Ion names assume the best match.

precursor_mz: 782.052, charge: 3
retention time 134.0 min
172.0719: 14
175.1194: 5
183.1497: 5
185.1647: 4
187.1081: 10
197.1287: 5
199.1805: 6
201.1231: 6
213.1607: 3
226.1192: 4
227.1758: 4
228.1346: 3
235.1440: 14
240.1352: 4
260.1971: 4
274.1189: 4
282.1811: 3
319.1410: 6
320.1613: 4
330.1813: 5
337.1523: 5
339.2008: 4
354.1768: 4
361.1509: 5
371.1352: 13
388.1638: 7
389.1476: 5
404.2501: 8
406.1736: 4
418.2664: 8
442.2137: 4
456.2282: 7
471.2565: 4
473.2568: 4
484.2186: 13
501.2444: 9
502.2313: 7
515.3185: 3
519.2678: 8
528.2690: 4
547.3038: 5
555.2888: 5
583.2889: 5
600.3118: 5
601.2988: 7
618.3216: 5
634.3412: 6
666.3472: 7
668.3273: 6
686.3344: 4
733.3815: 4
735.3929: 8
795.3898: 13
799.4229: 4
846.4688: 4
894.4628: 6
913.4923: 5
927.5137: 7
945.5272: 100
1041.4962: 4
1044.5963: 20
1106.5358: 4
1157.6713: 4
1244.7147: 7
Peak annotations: a2 = 235.1440 | y2 = 260.1971 | b3 = 320.1613 | y4 = 404.2501 | y6 = 666.3472 | b6 = 733.3815 | y7 = 795.3898 | b7 = 846.4688 | y8 = 894.4628 | y9 = 1041.4962 | y10-CH4SO = 1106.5358
ID: VYGLK(cm)NIQAEEM(ox)VEFDSGIK
P(correct): 0.70
Measured neutral mass: 2343.134 Da

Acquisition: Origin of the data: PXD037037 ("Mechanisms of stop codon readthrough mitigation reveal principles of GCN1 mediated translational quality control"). The study's record names Caenorhabditis elegans and Homo sapiens. Digested with trypsin. Instrument = Q Exactive HF; fragmentation = HCD.